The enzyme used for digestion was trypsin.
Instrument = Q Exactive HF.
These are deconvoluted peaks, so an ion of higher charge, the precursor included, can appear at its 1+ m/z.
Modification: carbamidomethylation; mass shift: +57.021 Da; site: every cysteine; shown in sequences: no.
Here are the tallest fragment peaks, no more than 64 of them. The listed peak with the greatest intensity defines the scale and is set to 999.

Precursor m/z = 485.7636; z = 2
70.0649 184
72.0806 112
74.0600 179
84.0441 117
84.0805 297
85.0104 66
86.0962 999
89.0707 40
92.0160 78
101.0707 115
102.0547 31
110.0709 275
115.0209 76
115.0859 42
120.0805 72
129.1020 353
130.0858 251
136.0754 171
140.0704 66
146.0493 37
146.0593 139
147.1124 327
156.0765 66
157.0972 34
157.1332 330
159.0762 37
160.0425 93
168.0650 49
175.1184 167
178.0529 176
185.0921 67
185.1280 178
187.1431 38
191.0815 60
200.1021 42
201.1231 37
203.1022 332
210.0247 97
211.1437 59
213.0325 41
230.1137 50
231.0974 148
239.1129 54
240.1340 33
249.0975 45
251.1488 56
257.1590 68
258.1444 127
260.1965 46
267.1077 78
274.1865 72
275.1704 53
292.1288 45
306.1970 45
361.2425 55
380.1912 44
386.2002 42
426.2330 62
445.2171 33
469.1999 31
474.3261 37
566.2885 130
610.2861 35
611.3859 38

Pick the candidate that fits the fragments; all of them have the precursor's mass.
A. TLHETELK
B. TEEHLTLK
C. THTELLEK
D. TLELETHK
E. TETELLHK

Best fit: B
Match counts for b and y ions: 2 for A, 8 for B, 3 for C, 1 for D and 2 for E.

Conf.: very strong
Explained peaks: 74.0600 is a1, 84.0441 is Imm-E-H2O, 84.0805 is Imm-K-NH3, 86.0962 is Imm-L/I, 102.0547 is Imm-E, 110.0709 is Imm-H, 129.1020 is y1-H2O, 130.0858 is y1-NH3, 147.1124 is y1, 203.1022 is a2, 231.0974 is b2, 260.1965 is y2, 306.1970 is y5^2, 361.2425 is y3, 380.1912 is internal EHL, 426.2330 is y7-H2O^2, 474.3261 is y4, 610.2861 is b5, 611.3859 is y5